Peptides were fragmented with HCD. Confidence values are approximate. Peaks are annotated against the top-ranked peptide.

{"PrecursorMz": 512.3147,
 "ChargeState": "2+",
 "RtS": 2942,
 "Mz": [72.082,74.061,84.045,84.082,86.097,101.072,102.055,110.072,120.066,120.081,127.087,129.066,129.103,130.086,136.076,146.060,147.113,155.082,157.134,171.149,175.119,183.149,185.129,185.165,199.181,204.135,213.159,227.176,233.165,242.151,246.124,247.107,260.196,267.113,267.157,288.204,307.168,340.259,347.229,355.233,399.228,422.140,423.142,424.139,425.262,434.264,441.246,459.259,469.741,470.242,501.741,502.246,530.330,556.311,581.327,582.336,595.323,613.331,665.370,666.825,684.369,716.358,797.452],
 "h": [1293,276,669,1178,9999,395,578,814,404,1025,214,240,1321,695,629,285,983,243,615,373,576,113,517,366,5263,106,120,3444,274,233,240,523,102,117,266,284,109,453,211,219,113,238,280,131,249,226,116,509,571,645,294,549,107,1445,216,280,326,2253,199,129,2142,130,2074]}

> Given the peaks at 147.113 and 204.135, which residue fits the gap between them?
The interval measures 57.022 and matches glycine (G), residue mass 57.021.

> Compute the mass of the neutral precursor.
The m/z less the proton mass (1.00728), all multiplied by 2, is 1022.615 Da.

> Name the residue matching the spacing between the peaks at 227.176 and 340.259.
The gap is 113.083, which matches leucine or isoleucine (L/I), residue mass 113.084.

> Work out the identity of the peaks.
{"86.097": "immonium L/I", "199.181": "a2", "227.176": "b2", "613.331": "y7", "684.369": "y8", "797.452": "y9", "556.311": "y6", "129.103": "y1-H2O", "84.082": "immonium K-NH3", "147.113": "y1", "130.086": "y1-NH3", "157.134": "int IA-CO", "185.129": "int IA", "459.259": "y5", "340.259": "b3", "101.072": "int AG-CO", "595.323": "y7-H2O", "74.061": "immonium T", "155.082": "int GP", "129.066": "int AG", "242.151": "int IAG", "355.233": "int IIAG", "127.087": "int GP-CO", "441.246": "y5-H2O", "399.228": "y9(2+)", "307.168": "y7(2+)", "204.135": "y2"}

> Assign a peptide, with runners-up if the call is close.
#1 IIIAGPPGTGK (prob. 99%)

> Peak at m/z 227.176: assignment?
What appears at m/z 227.176 is b2, namely the first 2 residues (II), charge 1+.